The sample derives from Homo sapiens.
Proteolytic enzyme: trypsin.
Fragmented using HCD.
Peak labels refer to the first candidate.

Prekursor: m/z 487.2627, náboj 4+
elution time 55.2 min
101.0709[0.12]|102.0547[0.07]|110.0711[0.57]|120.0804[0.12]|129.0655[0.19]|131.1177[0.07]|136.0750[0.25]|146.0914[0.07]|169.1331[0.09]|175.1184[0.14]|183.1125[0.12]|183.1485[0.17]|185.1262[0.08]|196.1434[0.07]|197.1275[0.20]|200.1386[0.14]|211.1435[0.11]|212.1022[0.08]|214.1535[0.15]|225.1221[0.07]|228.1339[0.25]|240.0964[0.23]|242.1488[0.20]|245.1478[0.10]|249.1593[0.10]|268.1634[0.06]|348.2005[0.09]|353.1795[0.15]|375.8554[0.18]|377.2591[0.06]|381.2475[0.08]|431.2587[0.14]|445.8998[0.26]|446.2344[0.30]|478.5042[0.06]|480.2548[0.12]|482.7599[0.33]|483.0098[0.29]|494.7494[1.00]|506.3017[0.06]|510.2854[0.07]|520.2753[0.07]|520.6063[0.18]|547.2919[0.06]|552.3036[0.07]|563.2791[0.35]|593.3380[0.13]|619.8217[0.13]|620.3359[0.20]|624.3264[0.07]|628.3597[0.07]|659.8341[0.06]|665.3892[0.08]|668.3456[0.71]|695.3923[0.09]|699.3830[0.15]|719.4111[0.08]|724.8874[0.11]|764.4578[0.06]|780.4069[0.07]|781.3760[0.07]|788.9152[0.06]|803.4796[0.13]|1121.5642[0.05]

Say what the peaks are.
175.12 is y_1; 245.15 is y_4(2+); 494.75 is y_8(2+); 563.28 is y_9(2+); 375.86 is y_9(3+); 619.82 is y_10(2+); 668.35 is y_11(2+); 445.90 is y_11(3+); 724.89 is y_12(2+); 788.92 is y_13(2+); 659.83 is y_11-NH3(2+); 780.41 is y_13-NH3(2+); 240.10 is b_2-NH3; 353.18 is b_3-NH3; 480.25 is b_4-H2O; 593.34 is b_5-H2O; 803.48 is b_7-H2O; 101.07 is a_1; 482.76 is prec-H2O(4+); 483.01 is prec-NH3(4+); 183.15 is internal LP-CO; 211.14 is internal LP; 214.15 is internal QL-CO; 242.15 is internal QL; 348.20 is internal PLH; 102.05 is E immonium; 110.07 is H immonium; 446.23 is y_11(3+) iso1

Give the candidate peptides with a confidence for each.
* QQLQLPLHPSWEASRR 0.99